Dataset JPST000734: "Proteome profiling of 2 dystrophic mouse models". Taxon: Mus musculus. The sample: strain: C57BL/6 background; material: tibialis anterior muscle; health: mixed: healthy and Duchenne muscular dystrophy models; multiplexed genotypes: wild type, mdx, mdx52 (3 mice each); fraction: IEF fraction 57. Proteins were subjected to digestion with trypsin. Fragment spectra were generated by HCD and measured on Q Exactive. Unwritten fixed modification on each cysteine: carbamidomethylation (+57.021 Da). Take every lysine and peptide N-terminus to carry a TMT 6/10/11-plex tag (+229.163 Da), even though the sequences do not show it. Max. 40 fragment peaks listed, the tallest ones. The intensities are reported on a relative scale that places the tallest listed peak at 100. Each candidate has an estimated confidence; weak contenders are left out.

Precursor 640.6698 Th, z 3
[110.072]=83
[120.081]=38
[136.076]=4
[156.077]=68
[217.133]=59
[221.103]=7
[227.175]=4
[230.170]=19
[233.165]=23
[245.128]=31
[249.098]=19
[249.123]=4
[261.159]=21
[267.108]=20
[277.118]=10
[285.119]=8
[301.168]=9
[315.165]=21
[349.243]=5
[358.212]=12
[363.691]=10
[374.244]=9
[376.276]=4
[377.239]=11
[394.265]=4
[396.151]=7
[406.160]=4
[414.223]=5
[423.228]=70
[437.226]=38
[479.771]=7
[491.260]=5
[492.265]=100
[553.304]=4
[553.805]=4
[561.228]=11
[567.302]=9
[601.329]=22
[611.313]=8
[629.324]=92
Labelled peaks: 156.077 (y1 +H), 285.119 (y2 +E), 561.228 (y4 +FE), 377.239 (b1 +F), 492.265 (b2 +D), 629.324 (b3 +H), 315.165 (b3^2), 363.691 (b4^2 +P), 437.226 (b5^2 +F), 567.302 (b7^2 +LF), 267.108 (y2-18), 396.151 (y3-18), 611.313 (b3-18), 349.243 (a1), 601.329 (a3), 217.133 (int(PF-28)), 227.175 (int(II)), 233.165 (int(FL-28)), 245.128 (int(PF)), 249.123 (int(FE-28)), 261.159 (int(FL)), 277.118 (int(FE)), 358.212 (int(PFL)), 374.244 (int(LFI)), 406.160 (int(FEE)), 110.072 (H immonium), 120.081 (F immonium), 230.170 (whole tag)
Top candidate: FDHPFLFIIFEEH
Match confidence: very strong, 99%
Mods: only the fixed ones
Elemental formula: C93[13C]4H131N18[15N]O22
Precursor error: +2.9 ppm
Share of listed intensity explained: 84%
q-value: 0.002
Specificity: one end was not made by the enzyme
Residues the ladder does not order: L6-F7, F10-E11